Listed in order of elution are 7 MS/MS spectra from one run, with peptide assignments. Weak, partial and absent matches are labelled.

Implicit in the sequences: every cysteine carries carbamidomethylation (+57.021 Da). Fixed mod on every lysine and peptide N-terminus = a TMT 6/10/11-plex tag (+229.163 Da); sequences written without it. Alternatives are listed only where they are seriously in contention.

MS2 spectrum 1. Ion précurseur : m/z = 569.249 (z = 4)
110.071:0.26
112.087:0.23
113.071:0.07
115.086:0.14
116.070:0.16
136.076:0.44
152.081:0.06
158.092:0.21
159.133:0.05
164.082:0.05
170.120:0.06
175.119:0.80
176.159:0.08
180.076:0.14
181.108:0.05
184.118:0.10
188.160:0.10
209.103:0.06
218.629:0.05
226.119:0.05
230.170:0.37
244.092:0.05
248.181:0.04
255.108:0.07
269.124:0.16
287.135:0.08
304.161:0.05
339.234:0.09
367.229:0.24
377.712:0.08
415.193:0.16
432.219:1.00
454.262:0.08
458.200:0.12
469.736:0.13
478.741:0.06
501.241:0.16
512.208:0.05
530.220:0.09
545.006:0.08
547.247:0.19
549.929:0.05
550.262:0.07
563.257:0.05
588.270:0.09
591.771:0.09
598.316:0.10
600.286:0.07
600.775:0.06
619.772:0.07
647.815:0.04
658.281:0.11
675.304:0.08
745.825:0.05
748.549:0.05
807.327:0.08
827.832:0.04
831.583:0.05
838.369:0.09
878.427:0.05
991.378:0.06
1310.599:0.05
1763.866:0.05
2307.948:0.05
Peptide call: HSGSRSDEDRY[+79.9663]QN[+0.9840]GAER
Match probability: 90%
Next best: none
Taxon: Homo sapiens
Order taken from the database: G3-S4, S6-D7, E8-D9, R10-Y11, G14-A15
Assignments:
110.071:0.26 imm. H
112.087:0.23 imm. R-NH3
113.071:0.07 unassigned
115.086:0.14 unassigned
116.070:0.16 unassigned
136.076:0.44 imm. Y
152.081:0.06 unassigned
158.092:0.21 y1-NH3
159.133:0.05 unassigned
164.082:0.05 unassigned
170.120:0.06 unassigned
175.119:0.80 y1
176.159:0.08 unassigned
180.076:0.14 unassigned
181.108:0.05 unassigned
184.118:0.10 b1++
188.160:0.10 unassigned
209.103:0.06 unassigned
218.629:0.05 b2-H2O++
226.119:0.05 unassigned
230.170:0.37 tag ion
244.092:0.05 internal QN[+0.9840]
248.181:0.04 unassigned
255.108:0.07 unassigned
269.124:0.16 unassigned
287.135:0.08 y2-NH3
304.161:0.05 y2
339.234:0.09 a1
367.229:0.24 b1
377.712:0.08 b5++
415.193:0.16 y4-NH3
432.219:1.00 y4
454.262:0.08 b2
458.200:0.12 unassigned
469.736:0.13 b7-H2O++
478.741:0.06 b7++
501.241:0.16 unassigned
512.208:0.05 unassigned
530.220:0.09 y5-NH3
545.006:0.08 unassigned
547.247:0.19 y5
549.929:0.05 unassigned
550.262:0.07 unassigned
563.257:0.05 unassigned
588.270:0.09 unassigned
591.771:0.09 b9-H2O++
598.316:0.10 b4
600.286:0.07 unassigned
600.775:0.06 b9++
619.772:0.07 unassigned
647.815:0.04 unassigned
658.281:0.11 y6-NH3
675.304:0.08 y6
745.825:0.05 unassigned
748.549:0.05 unassigned
807.327:0.08 unassigned
827.832:0.04 unassigned
831.583:0.05 unassigned
838.369:0.09 unassigned
878.427:0.05 unassigned
991.378:0.06 unassigned
1310.599:0.05 unassigned
1763.866:0.05 unassigned
2307.948:0.05 unassigned

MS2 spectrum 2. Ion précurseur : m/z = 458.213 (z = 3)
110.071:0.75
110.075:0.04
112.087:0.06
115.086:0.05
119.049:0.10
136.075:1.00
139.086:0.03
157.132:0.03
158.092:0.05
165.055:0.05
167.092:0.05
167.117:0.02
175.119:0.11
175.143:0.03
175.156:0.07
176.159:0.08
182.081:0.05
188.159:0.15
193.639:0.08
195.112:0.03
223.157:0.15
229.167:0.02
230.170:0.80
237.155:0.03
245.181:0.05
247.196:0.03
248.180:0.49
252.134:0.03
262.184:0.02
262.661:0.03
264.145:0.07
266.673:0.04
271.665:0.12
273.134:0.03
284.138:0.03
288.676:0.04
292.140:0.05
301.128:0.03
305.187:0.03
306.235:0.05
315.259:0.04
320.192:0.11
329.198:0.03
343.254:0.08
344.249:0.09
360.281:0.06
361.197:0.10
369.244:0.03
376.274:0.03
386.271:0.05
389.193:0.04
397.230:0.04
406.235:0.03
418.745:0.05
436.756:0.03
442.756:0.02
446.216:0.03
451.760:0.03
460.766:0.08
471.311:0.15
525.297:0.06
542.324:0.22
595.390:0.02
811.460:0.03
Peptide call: RSS[+79.9663]PPGHYY
Match probability: 80%
Next best: RSSPPGHY[+79.9663]Y (prob. 10%)
Same sequence; the site is what is uncertain.
Taxon: Homo sapiens
Assignments, taking the likeliest candidate:
110.071:0.75 imm. H
110.075:0.04 unassigned
112.087:0.06 imm. R-NH3
115.086:0.05 unassigned
119.049:0.10 unassigned
136.075:1.00 imm. Y
139.086:0.03 unassigned
157.132:0.03 unassigned
158.092:0.05 unassigned
165.055:0.05 unassigned
167.092:0.05 unassigned
167.117:0.02 unassigned
175.119:0.11 unassigned
175.143:0.03 unassigned
175.156:0.07 unassigned
176.159:0.08 unassigned
182.081:0.05 y1
188.159:0.15 unassigned
193.639:0.08 b1++
195.112:0.03 unassigned
223.157:0.15 unassigned
229.167:0.02 unassigned
230.170:0.80 tag ion
237.155:0.03 b2++
245.181:0.05 unassigned
247.196:0.03 unassigned
248.180:0.49 unassigned
252.134:0.03 internal PPG
262.184:0.02 unassigned
262.661:0.03 unassigned
264.145:0.07 unassigned
266.673:0.04 unassigned
271.665:0.12 b3-H3PO4++
273.134:0.03 unassigned
284.138:0.03 unassigned
288.676:0.04 unassigned
292.140:0.05 internal PGH
301.128:0.03 unassigned
305.187:0.03 unassigned
306.235:0.05 unassigned
315.259:0.04 unassigned
320.192:0.11 b4-H3PO4++
329.198:0.03 unassigned
343.254:0.08 unassigned
344.249:0.09 unassigned
360.281:0.06 unassigned
361.197:0.10 unassigned
369.244:0.03 unassigned
376.274:0.03 unassigned
386.271:0.05 b1
389.193:0.04 internal PPGH
397.230:0.04 b6-H3PO4++
406.235:0.03 unassigned
418.745:0.05 unassigned
436.756:0.03 unassigned
442.756:0.02 unassigned
446.216:0.03 b6++
451.760:0.03 unassigned
460.766:0.08 unassigned
471.311:0.15 unassigned
525.297:0.06 unassigned
542.324:0.22 b3-H3PO4
595.390:0.02 unassigned
811.460:0.03 unassigned

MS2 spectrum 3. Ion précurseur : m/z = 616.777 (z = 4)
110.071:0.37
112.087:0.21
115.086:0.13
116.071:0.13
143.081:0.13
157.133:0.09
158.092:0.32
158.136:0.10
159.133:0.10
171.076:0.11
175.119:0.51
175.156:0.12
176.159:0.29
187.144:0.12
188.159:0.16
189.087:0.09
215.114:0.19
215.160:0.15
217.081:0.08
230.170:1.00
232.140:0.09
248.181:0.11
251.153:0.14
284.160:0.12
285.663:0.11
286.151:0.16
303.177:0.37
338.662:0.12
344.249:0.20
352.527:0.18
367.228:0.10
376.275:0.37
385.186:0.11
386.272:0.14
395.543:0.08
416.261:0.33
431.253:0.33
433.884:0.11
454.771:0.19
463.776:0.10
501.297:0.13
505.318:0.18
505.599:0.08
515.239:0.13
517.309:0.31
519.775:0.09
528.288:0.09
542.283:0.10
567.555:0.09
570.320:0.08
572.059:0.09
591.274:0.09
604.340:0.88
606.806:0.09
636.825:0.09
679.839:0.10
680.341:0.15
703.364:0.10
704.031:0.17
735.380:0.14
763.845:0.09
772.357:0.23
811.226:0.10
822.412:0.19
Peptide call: RN[+0.9840]SYRGHES[+79.9663]EDSMSTLAGR as its M+1 isotope
Match probability: 90%
Next best: none
Taxon: Homo sapiens
Order taken from the database: S3-D11
Assignments:
110.071:0.37 imm. H
112.087:0.21 imm. R-NH3
115.086:0.13 unassigned
116.071:0.13 unassigned
143.081:0.13 unassigned
157.133:0.09 unassigned
158.092:0.32 y1-NH3
158.136:0.10 unassigned
159.133:0.10 unassigned
171.076:0.11 internal ST-H2O
175.119:0.51 y1
175.156:0.12 unassigned
176.159:0.29 unassigned
187.144:0.12 unassigned
188.159:0.16 unassigned
189.087:0.09 internal ST
215.114:0.19 y2-NH3
215.160:0.15 unassigned
217.081:0.08 unassigned
230.170:1.00 tag ion
232.140:0.09 y2
248.181:0.11 unassigned
251.153:0.14 b2++
284.160:0.12 unassigned
285.663:0.11 b3-H2O++
286.151:0.16 y3-NH3
303.177:0.37 y3
338.662:0.12 unassigned
344.249:0.20 unassigned
352.527:0.18 unassigned
367.228:0.10 unassigned
376.275:0.37 unassigned
385.186:0.11 unassigned
386.272:0.14 b1
395.543:0.08 unassigned
416.261:0.33 y4
431.253:0.33 unassigned
433.884:0.11 unassigned
454.771:0.19 unassigned
463.776:0.10 unassigned
501.297:0.13 b2
505.318:0.18 unassigned
505.599:0.08 unassigned
515.239:0.13 unassigned
517.309:0.31 y5
519.775:0.09 unassigned
528.288:0.09 unassigned
542.283:0.10 b7-H2O++
567.555:0.09 unassigned
570.320:0.08 b3-H2O
572.059:0.09 unassigned
591.274:0.09 unassigned
604.340:0.88 y6
606.806:0.09 b8-H2O++
636.825:0.09 unassigned
679.839:0.10 unassigned
680.341:0.15 unassigned
703.364:0.10 unassigned
704.031:0.17 unassigned
735.380:0.14 y7
763.845:0.09 unassigned
772.357:0.23 b11-H3PO4++
811.226:0.10 unassigned
822.412:0.19 y8

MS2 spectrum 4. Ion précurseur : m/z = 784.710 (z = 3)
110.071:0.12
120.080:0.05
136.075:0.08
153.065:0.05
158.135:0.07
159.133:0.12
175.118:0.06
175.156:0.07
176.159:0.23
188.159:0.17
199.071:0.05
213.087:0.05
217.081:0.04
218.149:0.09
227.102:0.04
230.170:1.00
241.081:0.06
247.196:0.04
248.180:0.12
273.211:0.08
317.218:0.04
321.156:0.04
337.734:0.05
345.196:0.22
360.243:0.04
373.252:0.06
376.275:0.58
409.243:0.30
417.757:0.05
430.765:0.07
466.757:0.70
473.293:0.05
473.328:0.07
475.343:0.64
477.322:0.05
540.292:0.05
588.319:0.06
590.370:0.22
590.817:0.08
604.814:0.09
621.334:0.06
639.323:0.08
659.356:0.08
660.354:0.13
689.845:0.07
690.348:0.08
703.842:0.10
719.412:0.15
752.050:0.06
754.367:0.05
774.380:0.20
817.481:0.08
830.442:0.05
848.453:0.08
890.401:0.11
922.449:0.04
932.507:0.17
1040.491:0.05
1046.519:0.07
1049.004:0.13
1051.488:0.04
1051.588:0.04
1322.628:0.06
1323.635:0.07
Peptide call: DKDDFES[+79.9663]EEEDVK
Match probability: 99%
Next best: none
Taxon: Homo sapiens
Order taken from the database: K2-D3, S7-E8
Assignments:
110.071:0.12 unassigned
120.080:0.05 imm. F
136.075:0.08 unassigned
153.065:0.05 unassigned
158.135:0.07 unassigned
159.133:0.12 unassigned
175.118:0.06 unassigned
175.156:0.07 unassigned
176.159:0.23 unassigned
188.159:0.17 unassigned
199.071:0.05 unassigned
213.087:0.05 unassigned
217.081:0.04 unassigned
218.149:0.09 unassigned
227.102:0.04 unassigned
230.170:1.00 tag ion
241.081:0.06 unassigned
247.196:0.04 unassigned
248.180:0.12 unassigned
273.211:0.08 unassigned
317.218:0.04 unassigned
321.156:0.04 unassigned
337.734:0.05 unassigned
345.196:0.22 b1
360.243:0.04 unassigned
373.252:0.06 unassigned
376.275:0.58 y1
409.243:0.30 b3++
417.757:0.05 unassigned
430.765:0.07 unassigned
466.757:0.70 b4++
473.293:0.05 internal KD
473.328:0.07 unassigned
475.343:0.64 y2
477.322:0.05 unassigned
540.292:0.05 b5++
588.319:0.06 internal KDD
590.370:0.22 y3
590.817:0.08 unassigned
604.814:0.09 b6++
621.334:0.06 unassigned
639.323:0.08 b7-H3PO4++
659.356:0.08 unassigned
660.354:0.13 unassigned
689.845:0.07 unassigned
690.348:0.08 unassigned
703.842:0.10 b8-H3PO4++
719.412:0.15 y4
752.050:0.06 precursor-H3PO4+++
754.367:0.05 unassigned
774.380:0.20 unassigned
817.481:0.08 b3
830.442:0.05 y5-H2O
848.453:0.08 y5
890.401:0.11 b11-H3PO4++
922.449:0.04 unassigned
932.507:0.17 b4
1040.491:0.05 unassigned
1046.519:0.07 y7-H3PO4
1049.004:0.13 unassigned
1051.488:0.04 unassigned
1051.588:0.04 unassigned
1322.628:0.06 y9-H3PO4
1323.635:0.07 y9-H3PO4 13C

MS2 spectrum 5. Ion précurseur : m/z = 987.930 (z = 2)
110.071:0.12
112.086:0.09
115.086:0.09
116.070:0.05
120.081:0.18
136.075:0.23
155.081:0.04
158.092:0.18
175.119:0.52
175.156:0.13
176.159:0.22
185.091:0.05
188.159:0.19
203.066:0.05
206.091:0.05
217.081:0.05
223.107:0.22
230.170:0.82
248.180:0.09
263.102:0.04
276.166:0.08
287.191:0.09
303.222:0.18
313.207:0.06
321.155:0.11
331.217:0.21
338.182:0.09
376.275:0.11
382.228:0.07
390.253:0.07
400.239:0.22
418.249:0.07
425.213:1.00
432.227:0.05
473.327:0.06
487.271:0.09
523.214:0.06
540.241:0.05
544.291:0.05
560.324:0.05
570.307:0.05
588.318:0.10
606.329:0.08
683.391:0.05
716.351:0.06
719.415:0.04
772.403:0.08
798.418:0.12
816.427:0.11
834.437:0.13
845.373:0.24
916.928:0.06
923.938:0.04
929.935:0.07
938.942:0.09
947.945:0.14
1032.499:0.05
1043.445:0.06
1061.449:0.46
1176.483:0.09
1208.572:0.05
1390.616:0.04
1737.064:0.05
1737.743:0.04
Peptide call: TSSTLDS[+79.9663]EGTFNSYR as its M+1 isotope
Match probability: 50%
Next best: TSSTLDSEGTFN[+0.9840]S[+79.9663]YR (prob. 25%); TSSTLDSEGT[+79.9663]FNSYR as its M+1 isotope (prob. 10%)
Taxon: Homo sapiens
Assignments, taking the likeliest candidate:
110.071:0.12 unassigned
112.086:0.09 imm. R-NH3
115.086:0.09 unassigned
116.070:0.05 unassigned
120.081:0.18 imm. F
136.075:0.23 imm. Y
155.081:0.04 unassigned
158.092:0.18 y1-NH3
175.119:0.52 y1
175.156:0.13 unassigned
176.159:0.22 unassigned
185.091:0.05 unassigned
188.159:0.19 unassigned
203.066:0.05 unassigned
206.091:0.05 unassigned
217.081:0.05 unassigned
223.107:0.22 unassigned
230.170:0.82 tag ion
248.180:0.09 unassigned
263.102:0.04 unassigned
276.166:0.08 unassigned
287.191:0.09 unassigned
303.222:0.18 a1
313.207:0.06 unassigned
321.155:0.11 y2-NH3
331.217:0.21 b1
338.182:0.09 y2
376.275:0.11 unassigned
382.228:0.07 unassigned
390.253:0.07 a2
400.239:0.22 b2-H2O
418.249:0.07 b2
425.213:1.00 y3
432.227:0.05 unassigned
473.327:0.06 unassigned
487.271:0.09 b3-H2O
523.214:0.06 unassigned
540.241:0.05 unassigned
544.291:0.05 unassigned
560.324:0.05 unassigned
570.307:0.05 unassigned
588.318:0.10 b4-H2O
606.329:0.08 b4
683.391:0.05 unassigned
716.351:0.06 unassigned
719.415:0.04 b5
772.403:0.08 unassigned
798.418:0.12 unassigned
816.427:0.11 b6-H2O
834.437:0.13 b6
845.373:0.24 unassigned
916.928:0.06 unassigned
923.938:0.04 unassigned
929.935:0.07 unassigned
938.942:0.09 unassigned
947.945:0.14 unassigned
1032.499:0.05 b8-H3PO4
1043.445:0.06 unassigned
1061.449:0.46 unassigned
1176.483:0.09 unassigned
1208.572:0.05 unassigned
1390.616:0.04 unassigned
1737.064:0.05 unassigned
1737.743:0.04 unassigned

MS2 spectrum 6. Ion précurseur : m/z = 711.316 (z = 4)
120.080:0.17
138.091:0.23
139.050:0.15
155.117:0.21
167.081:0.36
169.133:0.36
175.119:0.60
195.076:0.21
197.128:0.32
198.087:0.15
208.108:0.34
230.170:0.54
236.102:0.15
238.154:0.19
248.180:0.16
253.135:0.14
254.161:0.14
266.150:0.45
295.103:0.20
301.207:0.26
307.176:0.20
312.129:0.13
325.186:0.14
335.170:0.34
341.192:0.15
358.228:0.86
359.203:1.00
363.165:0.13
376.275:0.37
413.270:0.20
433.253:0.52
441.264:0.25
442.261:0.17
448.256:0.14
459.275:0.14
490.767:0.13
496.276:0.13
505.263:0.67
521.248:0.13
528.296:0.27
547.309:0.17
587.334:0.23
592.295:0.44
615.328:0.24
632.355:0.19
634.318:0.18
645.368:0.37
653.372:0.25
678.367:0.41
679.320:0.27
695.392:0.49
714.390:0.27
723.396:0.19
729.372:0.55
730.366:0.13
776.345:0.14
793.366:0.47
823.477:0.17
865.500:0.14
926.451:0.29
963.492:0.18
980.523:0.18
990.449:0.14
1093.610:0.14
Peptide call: AGM[+15.9949]SSNQS[+79.9663]ISS[+79.9663]PVLDAVPRT[+79.9663]PSR
Match probability: 40%
Next best: AGM[+15.9949]SS[+79.9663]NQSISS[+79.9663]PVLDAVPRT[+79.9663]PSR (prob. 20%); AGM[+15.9949]SSNQSIS[+79.9663]S[+79.9663]PVLDAVPRT[+79.9663]PSR (prob. 15%); AGM[+15.9949]SSNQS[+79.9663]IS[+79.9663]SPVLDAVPRT[+79.9663]PSR (prob. 10%)
Same sequence; the site is what is uncertain.
Taxon: Homo sapiens
Assignments, taking the likeliest candidate:
120.080:0.17 unassigned
138.091:0.23 unassigned
139.050:0.15 unassigned
155.117:0.21 unassigned
167.081:0.36 unassigned
169.133:0.36 internal PV-CO
175.119:0.60 y1
195.076:0.21 unassigned
197.128:0.32 internal PV
198.087:0.15 unassigned
208.108:0.34 unassigned
230.170:0.54 tag ion
236.102:0.15 unassigned
238.154:0.19 unassigned
248.180:0.16 unassigned
253.135:0.14 unassigned
254.161:0.14 internal PR
266.150:0.45 unassigned
295.103:0.20 unassigned
301.207:0.26 b1
307.176:0.20 unassigned
312.129:0.13 unassigned
325.186:0.14 unassigned
335.170:0.34 unassigned
341.192:0.15 y3-H2O
358.228:0.86 b2
359.203:1.00 y3
363.165:0.13 unassigned
376.275:0.37 unassigned
413.270:0.20 unassigned
433.253:0.52 y8-H3PO4++
441.264:0.25 b3-CH4SO
442.261:0.17 unassigned
448.256:0.14 unassigned
459.275:0.14 unassigned
490.767:0.13 y9-H3PO4++
496.276:0.13 internal PVLDA
505.263:0.67 b3
521.248:0.13 unassigned
528.296:0.27 b4-CH4SO
547.309:0.17 y10-H3PO4++
587.334:0.23 unassigned
592.295:0.44 b4
615.328:0.24 b5-CH4SO
632.355:0.19 unassigned
634.318:0.18 unassigned
645.368:0.37 y12-H3PO4++
653.372:0.25 unassigned
678.367:0.41 unassigned
679.320:0.27 b5
695.392:0.49 y6-H3PO4
714.390:0.27 unassigned
723.396:0.19 unassigned
729.372:0.55 b6-CH4SO
730.366:0.13 unassigned
776.345:0.14 b6-NH3
793.366:0.47 b6
823.477:0.17 unassigned
865.500:0.14 y8-H3PO4
926.451:0.29 unassigned
963.492:0.18 unassigned
980.523:0.18 y9-H3PO4
990.449:0.14 b8-H3PO4
1093.610:0.14 y10-H3PO4

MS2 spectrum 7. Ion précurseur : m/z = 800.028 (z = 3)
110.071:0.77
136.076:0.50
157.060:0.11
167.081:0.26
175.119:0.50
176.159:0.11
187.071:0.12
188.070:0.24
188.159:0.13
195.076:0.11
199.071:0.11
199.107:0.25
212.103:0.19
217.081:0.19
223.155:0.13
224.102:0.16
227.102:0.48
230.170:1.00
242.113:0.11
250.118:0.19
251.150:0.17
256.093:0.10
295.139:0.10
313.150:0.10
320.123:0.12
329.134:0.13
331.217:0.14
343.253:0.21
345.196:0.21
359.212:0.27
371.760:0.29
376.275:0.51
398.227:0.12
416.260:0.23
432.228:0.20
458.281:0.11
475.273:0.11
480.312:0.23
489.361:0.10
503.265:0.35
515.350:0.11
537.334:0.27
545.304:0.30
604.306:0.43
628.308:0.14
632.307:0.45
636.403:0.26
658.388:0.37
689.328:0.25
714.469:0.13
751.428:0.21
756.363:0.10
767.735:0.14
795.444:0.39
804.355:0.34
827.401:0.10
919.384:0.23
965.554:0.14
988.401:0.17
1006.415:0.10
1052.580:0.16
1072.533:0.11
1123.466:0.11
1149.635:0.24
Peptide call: DSAEGN[+0.9840]DS[+79.9663]YPSGIHLELQR
Match probability: 90%
Next best: none
Taxon: Homo sapiens
Order taken from the database: S8-Y9, G12-I13, L17-Q18
Assignments:
110.071:0.77 imm. H
136.076:0.50 imm. Y
157.060:0.11 unassigned
167.081:0.26 unassigned
175.119:0.50 y1
176.159:0.11 unassigned
187.071:0.12 internal EG
188.070:0.24 unassigned
188.159:0.13 unassigned
195.076:0.11 unassigned
199.071:0.11 unassigned
199.107:0.25 unassigned
212.103:0.19 unassigned
217.081:0.19 unassigned
223.155:0.13 internal IH-CO
224.102:0.16 internal PSG-H2O
227.102:0.48 unassigned
230.170:1.00 tag ion
242.113:0.11 internal PSG
250.118:0.19 unassigned
251.150:0.17 internal IH
256.093:0.10 unassigned
295.139:0.10 unassigned
313.150:0.10 unassigned
320.123:0.12 unassigned
329.134:0.13 unassigned
331.217:0.14 unassigned
343.253:0.21 unassigned
345.196:0.21 b1
359.212:0.27 unassigned
371.760:0.29 unassigned
376.275:0.51 unassigned
398.227:0.12 y6++
416.260:0.23 y3
432.228:0.20 b2
458.281:0.11 unassigned
475.273:0.11 a3
480.312:0.23 unassigned
489.361:0.10 unassigned
503.265:0.35 b3
515.350:0.11 unassigned
537.334:0.27 unassigned
545.304:0.30 y4
604.306:0.43 unassigned
628.308:0.14 unassigned
632.307:0.45 b4
636.403:0.26 unassigned
658.388:0.37 y5
689.328:0.25 b5
714.469:0.13 unassigned
751.428:0.21 unassigned
756.363:0.10 unassigned
767.735:0.14 unassigned
795.444:0.39 y6
804.355:0.34 b6
827.401:0.10 unassigned
919.384:0.23 b7
965.554:0.14 y8
988.401:0.17 b8-H3PO4
1006.415:0.10 unassigned
1052.580:0.16 y9
1072.533:0.11 unassigned
1123.466:0.11 unassigned
1149.635:0.24 y10

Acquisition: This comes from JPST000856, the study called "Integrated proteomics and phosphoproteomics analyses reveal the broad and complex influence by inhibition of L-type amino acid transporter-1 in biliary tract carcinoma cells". Sample organism: Homo sapiens. Conditions of this sample: strain: KKU-100; material: biliary tract cancer cells; extract: IMAC phosphopeptide enrichment. Cleaved with trypsin. Source instrument: Q Exactive.